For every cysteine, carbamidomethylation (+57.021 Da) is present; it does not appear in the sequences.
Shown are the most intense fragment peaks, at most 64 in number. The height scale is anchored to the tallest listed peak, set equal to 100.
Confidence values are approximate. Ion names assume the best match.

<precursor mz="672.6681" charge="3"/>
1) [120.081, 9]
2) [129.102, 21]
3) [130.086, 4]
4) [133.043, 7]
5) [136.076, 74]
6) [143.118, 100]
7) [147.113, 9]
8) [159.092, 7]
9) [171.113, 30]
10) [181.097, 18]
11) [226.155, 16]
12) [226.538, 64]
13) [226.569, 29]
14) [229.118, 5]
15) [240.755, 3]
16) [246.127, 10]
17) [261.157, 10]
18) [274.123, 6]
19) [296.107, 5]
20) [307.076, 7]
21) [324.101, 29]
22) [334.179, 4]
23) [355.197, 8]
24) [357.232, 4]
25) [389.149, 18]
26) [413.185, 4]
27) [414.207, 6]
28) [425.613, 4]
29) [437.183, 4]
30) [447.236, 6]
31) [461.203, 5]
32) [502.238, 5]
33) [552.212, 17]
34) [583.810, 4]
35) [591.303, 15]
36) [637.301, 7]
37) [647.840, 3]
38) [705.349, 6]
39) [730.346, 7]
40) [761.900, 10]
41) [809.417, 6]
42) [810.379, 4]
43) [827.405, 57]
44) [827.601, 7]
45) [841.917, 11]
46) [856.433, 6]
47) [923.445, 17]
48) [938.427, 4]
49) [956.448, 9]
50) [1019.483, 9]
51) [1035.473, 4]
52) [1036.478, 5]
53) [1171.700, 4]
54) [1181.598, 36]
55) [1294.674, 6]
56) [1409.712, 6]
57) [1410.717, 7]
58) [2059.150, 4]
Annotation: no ion series assigned
Sequences that fit: no confident match

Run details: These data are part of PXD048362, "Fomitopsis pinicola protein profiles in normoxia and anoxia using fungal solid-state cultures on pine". The analysed material came from Fomitopsis pinicola. The proteins underwent trypsin digestion. The measurements were made on Orbitrap Exploris 480.